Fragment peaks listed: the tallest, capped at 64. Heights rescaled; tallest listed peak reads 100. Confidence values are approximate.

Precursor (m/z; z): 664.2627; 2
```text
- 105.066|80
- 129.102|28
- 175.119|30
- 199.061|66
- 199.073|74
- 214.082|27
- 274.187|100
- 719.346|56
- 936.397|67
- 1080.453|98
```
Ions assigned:
y1: 175.119
y2: 274.187
y6: 719.346
y8: 936.397
y10: 1080.453
Match: SC[Carbamidomethyl]GSGC[Carbamidomethyl]GSWDVR
Probability correct: 90%
Close rivals: none
Error: +2.1 ppm
Matched intensity: 56%
Bonds covered: 5 of 11
Protein: Resistin (Retn, F7EKN8)
Position in protein: 77-88
Taxon: Rattus norvegicus
Observed mass: 1326.511 Da
Cleavage: one end was not made by the enzyme
Order taken from the database: S1-C2, G3-S4, G5-C6, G7-D10

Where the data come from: The sample derives from Rattus norvegicus. Conditions of this sample: method: nanoLC-MS/MS, data-dependent acquisition, label-free. The enzyme used for digestion was trypsin.